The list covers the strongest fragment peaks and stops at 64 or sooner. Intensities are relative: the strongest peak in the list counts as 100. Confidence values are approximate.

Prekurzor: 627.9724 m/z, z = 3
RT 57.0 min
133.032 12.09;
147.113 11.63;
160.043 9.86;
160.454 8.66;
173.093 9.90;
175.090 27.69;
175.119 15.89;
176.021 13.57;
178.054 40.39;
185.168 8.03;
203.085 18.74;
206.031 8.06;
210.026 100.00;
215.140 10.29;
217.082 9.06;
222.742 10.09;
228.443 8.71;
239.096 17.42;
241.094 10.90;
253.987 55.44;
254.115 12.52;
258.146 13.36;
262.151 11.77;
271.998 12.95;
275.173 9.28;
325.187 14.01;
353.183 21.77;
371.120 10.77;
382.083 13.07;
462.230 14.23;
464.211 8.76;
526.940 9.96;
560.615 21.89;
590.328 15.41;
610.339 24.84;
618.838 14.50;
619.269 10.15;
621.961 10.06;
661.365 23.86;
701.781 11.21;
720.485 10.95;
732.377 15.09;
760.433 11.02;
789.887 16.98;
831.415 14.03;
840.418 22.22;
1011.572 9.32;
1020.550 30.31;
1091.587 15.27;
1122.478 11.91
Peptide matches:
1. AMTDEDKAPYVAKAESR	0.99
Molecular formula: C79H128N22O29S; Error: +0.8 ppm; Bonds covered: 12 of 16; Protein: High mobility group B protein 4 (HMGB4, Q42344); Protein positions: 76-92; Observed mass: 1880.895 Da
Identified fragments:
y1 175.12
y2 262.15
y4 462.23
y5 590.33
y6 661.37
y7 760.43
y9 1020.55
y10 1091.59
y11^2+ 610.34
y13^2+ 732.38
y14^2+ 789.89
y15^2+ 840.42
y15^3+ 560.62
b2 203.09
b10 1122.48
y15-H2O^2+ 831.42
a2 175.09

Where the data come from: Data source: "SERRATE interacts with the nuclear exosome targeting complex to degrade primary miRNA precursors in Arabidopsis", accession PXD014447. Taxon: Arabidopsis thaliana. Flowers ground in liquid nitrogen, lysed, anti-GFP or anti-FLAG magnetic microbead IP (μMACS), elution, trypsin digestion; nanoLC-MS/MS on EASY-nanoLC-1000 with Q Exactive Plus; Mascot/Proline, spectral counting. Protease: trypsin.